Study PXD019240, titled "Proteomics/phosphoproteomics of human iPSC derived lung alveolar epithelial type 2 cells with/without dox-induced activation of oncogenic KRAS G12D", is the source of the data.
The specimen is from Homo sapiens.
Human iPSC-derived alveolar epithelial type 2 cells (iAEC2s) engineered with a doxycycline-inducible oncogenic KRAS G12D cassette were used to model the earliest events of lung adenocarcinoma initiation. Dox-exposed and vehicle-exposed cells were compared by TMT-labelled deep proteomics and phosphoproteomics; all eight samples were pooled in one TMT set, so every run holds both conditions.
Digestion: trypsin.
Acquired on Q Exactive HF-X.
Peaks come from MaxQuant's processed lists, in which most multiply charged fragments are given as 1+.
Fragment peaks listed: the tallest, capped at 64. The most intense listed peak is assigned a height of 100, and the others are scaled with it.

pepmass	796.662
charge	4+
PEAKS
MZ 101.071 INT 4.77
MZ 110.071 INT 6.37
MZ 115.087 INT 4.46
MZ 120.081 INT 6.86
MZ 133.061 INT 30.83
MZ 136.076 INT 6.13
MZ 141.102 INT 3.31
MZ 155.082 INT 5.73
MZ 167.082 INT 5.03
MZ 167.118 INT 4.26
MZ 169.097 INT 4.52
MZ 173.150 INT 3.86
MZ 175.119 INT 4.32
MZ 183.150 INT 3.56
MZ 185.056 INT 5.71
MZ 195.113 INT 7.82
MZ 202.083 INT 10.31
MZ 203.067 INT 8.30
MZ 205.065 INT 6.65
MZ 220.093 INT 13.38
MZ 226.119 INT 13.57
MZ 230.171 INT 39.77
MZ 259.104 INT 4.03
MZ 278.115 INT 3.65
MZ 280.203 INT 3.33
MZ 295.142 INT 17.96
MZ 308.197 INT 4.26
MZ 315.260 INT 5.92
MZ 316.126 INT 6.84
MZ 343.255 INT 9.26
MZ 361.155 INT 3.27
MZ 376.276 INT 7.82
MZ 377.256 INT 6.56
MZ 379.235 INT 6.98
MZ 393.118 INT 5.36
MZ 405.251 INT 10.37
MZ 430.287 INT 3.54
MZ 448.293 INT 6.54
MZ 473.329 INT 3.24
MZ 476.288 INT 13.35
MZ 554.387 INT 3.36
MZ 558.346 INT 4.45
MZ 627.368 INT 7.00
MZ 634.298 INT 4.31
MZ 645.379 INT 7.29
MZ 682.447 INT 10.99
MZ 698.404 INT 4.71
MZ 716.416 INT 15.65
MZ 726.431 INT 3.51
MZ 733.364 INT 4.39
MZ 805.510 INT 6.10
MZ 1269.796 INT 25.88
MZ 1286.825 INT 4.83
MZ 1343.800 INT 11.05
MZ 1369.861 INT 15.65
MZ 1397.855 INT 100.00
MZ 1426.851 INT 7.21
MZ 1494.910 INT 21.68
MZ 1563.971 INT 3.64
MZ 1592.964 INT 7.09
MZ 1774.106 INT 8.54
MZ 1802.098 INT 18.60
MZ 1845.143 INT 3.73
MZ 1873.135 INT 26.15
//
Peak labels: b9 = 1397.855, tag ion = 230.171, y1 = 133.061, b14 = 1873.135, b8 = 1269.796, b10 = 1494.910, b13 = 1802.098, b5 = 716.416, a9 = 1369.861, int QP = 226.119, y2 = 220.093, int PPPLA = 476.288, int PVK(tmt)Q = 682.447, int PPPL = 405.251, y2-H2O = 202.083, b1 = 343.255, a13 = 1774.106, y2-NH3 = 203.067, int PP = 195.113, b4 = 645.379, b4-H2O = 627.368, int PPLA = 379.235, y4-H2O = 316.126, int M(ox)G = 205.065, a1 = 315.260, int PQS(ph) = 393.118, immonium Q = 101.071, b5-H2O = 698.404, int AP = 169.097, b3 = 558.346, int PPL = 308.197, int PP-CO = 167.118, y3-H2O = 259.104, a14 = 1845.143, b2 = 430.287, int PVK(tmt) = 554.387, int AP-CO = 141.102, int GGVM(ox) = 361.155
Leading candidate: (tmt)-ISQSAPVK(tmt)QPPPLAPQS(ph)PQGGVM(ox)GGSN (85%)
Chemical formula: C129[13C]8H226N35[15N]2O45PS
Calculated mass: 3182.6201 Da
Bond coverage: 12 of 26
Species: Homo sapiens
Measured neutral mass: 3182.619 Da
Residues the ladder does not order: P6-K8, P11-L13, P15-G25